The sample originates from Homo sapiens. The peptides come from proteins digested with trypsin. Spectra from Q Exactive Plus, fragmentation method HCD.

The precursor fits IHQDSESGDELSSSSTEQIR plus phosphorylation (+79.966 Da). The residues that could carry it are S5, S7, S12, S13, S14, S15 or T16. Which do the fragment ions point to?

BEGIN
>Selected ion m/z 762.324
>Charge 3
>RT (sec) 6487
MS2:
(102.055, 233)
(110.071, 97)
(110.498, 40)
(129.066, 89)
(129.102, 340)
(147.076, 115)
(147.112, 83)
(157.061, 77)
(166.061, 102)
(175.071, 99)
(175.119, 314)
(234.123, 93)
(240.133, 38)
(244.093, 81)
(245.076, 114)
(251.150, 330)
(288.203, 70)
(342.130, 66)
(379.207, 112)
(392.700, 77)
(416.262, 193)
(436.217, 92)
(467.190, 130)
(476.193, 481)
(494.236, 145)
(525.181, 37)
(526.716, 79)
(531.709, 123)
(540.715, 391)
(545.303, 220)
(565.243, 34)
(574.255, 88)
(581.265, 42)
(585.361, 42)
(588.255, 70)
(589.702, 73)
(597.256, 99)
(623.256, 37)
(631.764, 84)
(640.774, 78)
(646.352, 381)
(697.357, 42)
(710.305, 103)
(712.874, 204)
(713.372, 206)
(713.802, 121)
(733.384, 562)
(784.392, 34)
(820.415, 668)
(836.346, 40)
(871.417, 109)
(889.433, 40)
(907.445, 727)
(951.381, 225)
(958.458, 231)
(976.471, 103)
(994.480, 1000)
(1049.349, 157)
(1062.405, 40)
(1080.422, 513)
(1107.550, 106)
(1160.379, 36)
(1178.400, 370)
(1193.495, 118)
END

The site of modification is S7; the peptide is IHQDSES[+79.9663]GDELSSSSTEQIR. The fragment evidence, b5 at 581.265 and b6 at 710.305, agrees with S7 but not with S5. Ion evidence (y9 at 994.480, b9 at 1049.349 and b10 at 1178.400) fits S7, not S12. Fits S7, not S13: y8 at 907.445, y9 at 994.480 and b10 at 1178.400.

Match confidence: firm, 98%
Ion assignments: 994.480 = y9, 907.445 = y8, 820.415 = y7, 733.384 = y6, 1080.422 = b10-98, 476.193 = b9-98^2+, 540.715 = b10-98^2+, 646.352 = y5, 1178.400 = b10, 251.150 = b2, 175.119 = y1, 102.055 = imm(E), 951.381 = b9-98, 545.303 = y4, 416.262 = y3, 1049.349 = b9, 494.236 = b4, 1193.495 = b11-98, 147.076 = int. SS-28, 245.076 = int. DE, 379.207 = b3, 1107.550 = y10, 710.305 = b6, 976.471 = y9-18, 175.071 = int. SS, 597.256 = b11-98^2+, 110.071 = imm(H), 244.093 = int. QD, 640.774 = b12-98^2+, 157.061 = int. SS-18, 589.702 = b10^2+, 288.203 = y2, 581.265 = b5, 836.346 = b8-98, 889.433 = y8-18, 525.181 = b9^2+, 1160.379 = b10-18